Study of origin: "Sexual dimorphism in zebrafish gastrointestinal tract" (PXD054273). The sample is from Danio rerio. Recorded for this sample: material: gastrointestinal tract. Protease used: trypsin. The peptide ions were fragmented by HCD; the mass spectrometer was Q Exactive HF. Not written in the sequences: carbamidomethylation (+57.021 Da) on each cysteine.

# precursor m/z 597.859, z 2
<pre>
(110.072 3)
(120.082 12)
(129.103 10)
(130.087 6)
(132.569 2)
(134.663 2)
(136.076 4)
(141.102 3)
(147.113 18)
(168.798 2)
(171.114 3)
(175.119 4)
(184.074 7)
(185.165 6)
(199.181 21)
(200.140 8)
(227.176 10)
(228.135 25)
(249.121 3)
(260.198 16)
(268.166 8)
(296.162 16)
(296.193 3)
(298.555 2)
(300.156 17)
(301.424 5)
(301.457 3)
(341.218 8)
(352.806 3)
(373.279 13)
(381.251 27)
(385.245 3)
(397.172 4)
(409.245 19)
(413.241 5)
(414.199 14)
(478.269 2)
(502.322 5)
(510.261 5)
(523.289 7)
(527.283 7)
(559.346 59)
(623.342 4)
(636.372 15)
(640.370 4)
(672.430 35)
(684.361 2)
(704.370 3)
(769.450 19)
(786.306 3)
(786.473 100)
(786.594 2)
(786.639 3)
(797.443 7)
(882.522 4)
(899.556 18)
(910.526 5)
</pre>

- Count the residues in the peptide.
  Length: 11 residues.

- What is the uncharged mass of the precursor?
  By the relation M = (m/z − 1.00728) × 2, M is 1193.703 Da.

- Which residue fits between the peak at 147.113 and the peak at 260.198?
  The observed gap, 113.085, agrees with the residue mass of leucine or isoleucine (L/I), 113.084.

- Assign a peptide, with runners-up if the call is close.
  [Gln->pyro-Glu]-QALINIGEILK
How sure: confident
Other possibilities: none found

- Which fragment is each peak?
  147.113 is y1; 260.198 is y2; 373.279 is y3; 502.322 is y4; 559.346 is y5; 672.430 is y6; 786.473 is y7; 899.556 is y8; 296.162 is b3; 409.245 is b4; 523.289 is b5; 636.372 is b6; 129.103 is y1-H2O; 130.087 is y1-NH3; 769.450 is y7-NH3; 882.522 is y8-NH3; 268.166 is a3; 381.251 is a4; 171.114 is internal IG; 199.181 is internal LI-CO; 200.140 is internal IN-CO; 227.176 is internal LI; 228.135 is internal IN; 300.156 is internal IGE; 341.218 is internal LIN; 413.241 is internal IGEI; 414.199 is internal NIGE

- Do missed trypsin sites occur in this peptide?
  The peptide contains none.

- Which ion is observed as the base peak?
  The signal at m/z 786.473 is annotated y7: the last 7 residues (NIGEILK), charge 1+.

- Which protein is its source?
  2-iminobutanoate/2-iminopropanoate deaminase (rida, Q6AXL2), residues 56 to 66.

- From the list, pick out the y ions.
  y1, y2, y3, y4, y5, y6, y7 and y8.